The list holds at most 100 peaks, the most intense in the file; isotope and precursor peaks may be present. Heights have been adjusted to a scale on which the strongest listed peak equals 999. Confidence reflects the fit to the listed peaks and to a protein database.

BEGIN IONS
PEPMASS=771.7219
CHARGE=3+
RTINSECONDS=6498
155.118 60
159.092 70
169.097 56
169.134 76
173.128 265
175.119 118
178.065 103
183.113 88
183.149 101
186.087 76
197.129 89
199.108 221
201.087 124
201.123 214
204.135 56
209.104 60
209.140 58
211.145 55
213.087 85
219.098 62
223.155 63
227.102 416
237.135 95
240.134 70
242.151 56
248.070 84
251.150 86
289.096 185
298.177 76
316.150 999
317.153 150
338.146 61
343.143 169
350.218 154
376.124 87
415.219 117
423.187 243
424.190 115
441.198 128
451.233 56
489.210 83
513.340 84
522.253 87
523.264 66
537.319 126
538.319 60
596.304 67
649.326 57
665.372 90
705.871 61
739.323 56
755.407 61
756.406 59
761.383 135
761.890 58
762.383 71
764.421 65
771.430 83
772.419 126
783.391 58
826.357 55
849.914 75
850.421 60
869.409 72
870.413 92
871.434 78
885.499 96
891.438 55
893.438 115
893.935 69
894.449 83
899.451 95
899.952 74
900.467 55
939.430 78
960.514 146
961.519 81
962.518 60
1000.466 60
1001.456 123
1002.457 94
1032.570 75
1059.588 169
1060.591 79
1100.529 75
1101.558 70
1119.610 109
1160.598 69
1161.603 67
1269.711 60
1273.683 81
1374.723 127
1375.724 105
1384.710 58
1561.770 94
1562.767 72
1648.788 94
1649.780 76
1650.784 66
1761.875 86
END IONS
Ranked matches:
1) LSC[+57.0215]QIEAHPDLDGLVLHVPEA - very high, 99%
Modifications: carbamidomethylation on C3
Elemental formula: C101H161N27O33S
Mass error: -1.4 ppm
Intensity explained: 34%
Backbone bonds with an ion: 10 of 20
From protein: Iron-sulfur cluster-binding protein (SPO0766, Q5LVD6)
Protein positions: 84-104
Organism: Ruegeria pomeroyi
Neutral mass: 2312.144 Da
Annotation:
mz,ion
316.15,y(3)+
173.13,a(2)+
201.12,b(2)+
343.14,b(3)-H2O+
350.22,internal VLH
317.15,y(3)+ iso1
441.20,internal PDLD
1374.72,y(13)+
201.09,y(2)-H2O+
415.22,y(4)+
1375.72,y(13)+ iso1
1648.79,b(15)+
665.37,y(6)+
183.11,b(2)-H2O+
1761.88,b(16)+
489.21,b(4)+
939.43,b(8)+
1649.78,b(15)+ iso1
1100.53,y(20)++
1650.78,b(15)+ iso2
764.42,y(7)+
219.10,y(2)+
338.15,internal EAH

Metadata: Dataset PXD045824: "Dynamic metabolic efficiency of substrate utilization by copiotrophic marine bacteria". The study's record names Alteromonas macleodii and Ruegeria pomeroyi DSS-3. Sample conditions: strain: DSS-3; material: cells; medium: glucose + acetate. The sample was digested using trypsin. These spectra were measured on Orbitrap Fusion.